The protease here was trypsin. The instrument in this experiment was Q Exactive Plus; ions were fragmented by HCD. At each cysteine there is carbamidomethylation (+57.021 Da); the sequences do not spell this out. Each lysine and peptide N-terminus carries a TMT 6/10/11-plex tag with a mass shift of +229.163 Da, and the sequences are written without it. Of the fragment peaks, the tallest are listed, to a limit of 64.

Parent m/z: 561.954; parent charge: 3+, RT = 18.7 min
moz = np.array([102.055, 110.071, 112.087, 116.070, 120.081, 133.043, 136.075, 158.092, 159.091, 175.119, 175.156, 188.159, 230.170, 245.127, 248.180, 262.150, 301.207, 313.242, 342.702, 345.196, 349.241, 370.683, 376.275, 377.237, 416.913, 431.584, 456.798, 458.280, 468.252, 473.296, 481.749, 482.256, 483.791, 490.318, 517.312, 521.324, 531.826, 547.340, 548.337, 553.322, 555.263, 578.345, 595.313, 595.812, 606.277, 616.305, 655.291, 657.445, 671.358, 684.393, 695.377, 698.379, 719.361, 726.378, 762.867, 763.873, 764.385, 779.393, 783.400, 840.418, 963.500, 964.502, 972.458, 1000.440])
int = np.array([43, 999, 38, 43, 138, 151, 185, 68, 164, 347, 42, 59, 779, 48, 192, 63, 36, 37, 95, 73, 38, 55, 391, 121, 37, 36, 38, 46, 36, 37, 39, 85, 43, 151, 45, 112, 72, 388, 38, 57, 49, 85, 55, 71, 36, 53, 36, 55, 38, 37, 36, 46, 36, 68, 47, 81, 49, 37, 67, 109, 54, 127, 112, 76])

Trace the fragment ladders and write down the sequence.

Converting the precursor at m/z 561.954 (3+) to neutral mass gives 1682.840 Da.

y series | from C-terminus | start H2O + H+ (19.018):
y1 376.275: +357.257 = K(+229.16)
y2 490.318: +114.043 = N
y3 547.340: +57.022 = G
y4 684.393: +137.053 = H
What remains between the final y ion and the whole peptide (MH+)? 999.45 = an unresolved gap

b series | from N-terminus | start H+ (1.007):
b1 377.237: +376.230 = F with the terminal +229.16
b3 726.378: +349.141 = possibly W + Y
b4 783.400: +57.022 = G
b5 840.418: +57.018 = G
b6 1000.440: +160.022 = C(+57.02)

What the steps support is F[349.141]GGCHGNK; they leave the rest open.

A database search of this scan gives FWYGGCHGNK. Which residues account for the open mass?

WY weighs 349.143, for the gap of 349.141.
Total: 1682.839 Da calculated, 1682.840 Da from the precursor.

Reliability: 0.99
Identified fragments: H immonium at 110.071, cleaved tag at 230.170, y1 at 376.275, y3 at 547.340, Y immonium at 136.075, W immonium at 159.091, C(cam) immonium at 133.043, y2 at 490.318, F immonium at 120.081, b1 at 377.237, a6 at 972.458, b5 at 840.418, y4²⁺ at 342.702, b6 at 1000.440, b3 at 726.378, b4 at 783.400, a3 at 698.379, a1 at 349.241, y2-NH3 at 473.296, y4 at 684.393